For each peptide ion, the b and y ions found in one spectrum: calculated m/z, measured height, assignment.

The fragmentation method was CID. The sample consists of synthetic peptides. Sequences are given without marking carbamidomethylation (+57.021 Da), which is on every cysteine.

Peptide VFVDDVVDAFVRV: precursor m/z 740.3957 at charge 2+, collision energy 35
247.144:831 <b2>
274.187:1488 <y2>
346.213:381 <b3>
373.256:1090 <y3>
403.232:211 <y7++>
461.239:528 <b4>
510.280:96 <y9++>
520.324:2583 <y4>
567.793:76 <y10++>
576.266:1107 <b5>
591.361:1533 <y5>
617.327:471 <y11++>
675.335:2457 <b6>
681.856:10000 <b12++>
690.862:373 <y12++>
706.388:3713 <y6>
774.403:1318 <b7>
805.457:5166 <y7>
889.430:748 <b8>
904.525:1036 <y8>
960.467:1310 <b9>
1019.552:1024 <y9>
1107.536:1065 <b10>
1134.579:1980 <y10>
1206.604:1390 <b11>
1233.647:2014 <y11>
1362.705:28 <b12>
1380.716:42 <y12>

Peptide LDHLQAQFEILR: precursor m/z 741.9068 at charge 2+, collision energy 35
288.203:611 <y2>
366.177:2810 <b3>
401.287:1147 <y3>
403.232:139 <y6++>
403.711:11 <b7++>
438.751:46 <y7++>
477.246:67 <b8++>
479.261:2139 <b4>
502.780:48 <y8++>
530.330:929 <y4>
559.322:226 <y9++>
598.309:192 <b10++>
607.320:2603 <b5>
627.851:10000 <y10++>
654.851:40 <b11++>
677.398:1812 <y5>
678.357:2517 <b6>
685.365:2178 <y11++>
805.457:2325 <y6>
806.416:1786 <b7>
876.494:5557 <y7>
953.484:667 <b8>
1004.552:8198 <y8>
1082.526:842 <b9>
1117.636:3459 <y9>
1195.611:776 <b10>
1254.695:32 <y10>
1308.695:707 <b11>
1369.722:10 <y11>

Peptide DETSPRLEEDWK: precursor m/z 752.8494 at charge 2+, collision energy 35
245.077:91 <b2>
333.192:3774 <y2>
346.124:34 <b3>
410.198:20 <y6++>
448.219:430 <y3>
488.248:25 <y7++>
529.243:13 <b9++>
530.209:41 <b5>
536.775:89 <y8++>
577.262:505 <y4>
630.815:1836 <y10++>
686.310:519 <b6>
695.336:2771 <y11++>
706.304:146 <y5>
799.394:87 <b7>
819.388:117 <y6>
928.437:1093 <b8>
975.489:24 <y7>
1057.480:1289 <b9>
1072.542:350 <y8>
1159.574:278 <y9>
1172.507:10000 <b10>
1260.622:97 <y10>
1358.586:1024 <b11>

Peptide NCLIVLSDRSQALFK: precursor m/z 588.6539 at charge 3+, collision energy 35
275.081:1224 <b2>
294.181:44 <y2>
347.200:11 <y6++>
388.165:1023 <b3>
407.265:20 <y3>
425.251:119 <y7++>
478.302:24 <y4>
482.764:238 <y8++>
501.249:442 <b4>
526.280:939 <y9++>
536.284:79 <b9++>
579.800:208 <b10++>
582.822:587 <y10++>
600.317:84 <b5>
606.361:43 <y5>
632.356:3601 <y11++>
679.348:63 <b12++>
688.898:5464 <y12++>
693.393:98 <y6>
713.401:117 <b6>
735.890:42 <b13++>
745.440:10000 <y13++>
800.433:65 <b7>
809.424:48 <b14++>
825.456:429 <y14++>
849.494:57 <y7>
915.460:14 <b8>
964.521:12 <y8>
1051.553:9 <y9>
1164.637:6 <y10>
1357.689:1 <b12>

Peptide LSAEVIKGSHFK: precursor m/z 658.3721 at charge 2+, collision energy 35
201.123:547 <b2>
272.160:247 <b3>
294.181:1965 <y2>
352.198:203 <y6++>
371.229:148 <b7++>
401.203:1594 <b4>
431.240:1009 <y3>
443.256:33 <b9++>
458.274:484 <y8++>
500.271:3564 <b5>
511.785:1147 <b10++>
518.272:1300 <y4>
522.795:1602 <y9++>
558.314:6187 <y10++>
575.294:10000 <y5>
585.319:3083 <b11++>
601.830:4871 <y11++>
613.356:2229 <b6>
703.389:6675 <y6>
741.451:604 <b7>
798.472:1538 <b8>
816.473:8530 <y7>
885.504:1032 <b9>
915.541:4114 <y8>
1022.563:3506 <b10>
1044.584:1006 <y9>
1115.621:965 <y10>
1169.631:1877 <b11>
1202.653:125 <y11>

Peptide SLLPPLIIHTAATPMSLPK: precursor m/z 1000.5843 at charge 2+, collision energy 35
314.207:12 <b3>
357.250:45 <y3>
411.260:29 <b4>
444.282:31 <y4>
508.313:33 <b5>
508.776:33 <y10++>
543.340:2 <b10++>
575.322:17 <y5>
577.305:8 <y11++>
614.377:5 <b12++>
621.397:122 <b6>
672.375:535 <y6>
690.389:6 <y13++>
713.427:188 <b14++>
734.481:392 <b7>
746.931:89 <y14++>
773.423:191 <y7>
795.458:126 <y15++>
822.463:56 <b16++>
843.984:10000 <y16++>
844.460:10000 <y8>
847.565:289 <b8>
879.005:50 <b17++>
900.526:916 <y17++>
915.497:307 <y9>
927.531:25 <b18++>
984.624:198 <b9>
1016.544:393 <y10>
1085.672:180 <b10>
1153.603:859 <y11>
1156.709:153 <b11>
1227.746:154 <b12>
1266.688:934 <y12>
1328.794:292 <b13>
1379.771:312 <y13>
1425.846:58 <b14>
1492.856:28 <y14>
1556.887:59 <b15>
1589.908:178 <y15>
1643.919:25 <b16>
1686.961:229 <y16>
1757.003:312 <b17>
1800.045:8 <y17>

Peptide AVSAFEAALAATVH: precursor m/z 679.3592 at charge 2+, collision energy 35
255.145:673 <y2>
258.145:168 <b3>
329.182:266 <b4>
356.193:5239 <y3>
377.216:349 <y8++>
427.230:10000 <y4>
476.250:970 <b5>
498.267:8516 <y5>
515.272:395 <y10++>
550.790:37 <y11++>
594.306:717 <y12++>
605.293:1429 <b6>
611.351:4961 <y6>
676.330:4 <b7>
682.388:92 <y7>
747.367:3076 <b8>
753.425:3621 <y8>
860.451:6538 <b9>
882.468:3994 <y9>
931.488:9321 <b10>
1002.525:6255 <b11>
1029.536:3115 <y10>
1100.573:634 <y11>
1103.573:488 <b12>
1187.605:1847 <y12>
1202.642:112 <b13>

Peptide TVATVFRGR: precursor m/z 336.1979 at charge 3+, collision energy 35
175.119:48 <y1>
194.624:4 <y3++>
201.123:7095 <b2>
232.140:18 <y2>
268.159:84 <y4++>
272.160:234 <b3>
317.693:276 <y5++>
373.208:26 <b4>
403.735:10000 <y7++>
416.737:7 <b8++>
453.269:2920 <y8++>
472.277:5 <b5>
535.310:8 <y4>
619.345:1 <b6>
634.378:3 <y5>

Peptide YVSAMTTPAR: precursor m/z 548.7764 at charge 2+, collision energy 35
175.119:910 <y1>
246.156:295 <y2>
263.139:2610 <b2>
273.156:89 <y5++>
338.676:385 <y6++>
343.209:1620 <y3>
350.171:721 <b3>
374.195:147 <y7++>
417.711:1049 <y8++>
421.208:634 <b4>
444.257:2520 <y4>
467.245:1164 <y9++>
545.304:176 <y5>
552.249:47 <b5>
653.296:1423 <b6>
676.345:2717 <y6>
747.382:1030 <y7>
754.344:663 <b7>
834.414:10000 <y8>
851.397:362 <b8>
922.434:322 <b9>
933.482:520 <y9>

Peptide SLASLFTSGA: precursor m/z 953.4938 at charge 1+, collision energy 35
335.156:505 <y4>
359.193:322 <b4>
472.277:1448 <b5>
482.225:5283 <y5>
595.309:1953 <y6>
619.345:7256 <b6>
682.341:3315 <y7>
720.393:6216 <b7>
753.378:8496 <y8>
807.425:8472 <b8>
864.446:10000 <b9>
866.462:119 <y9>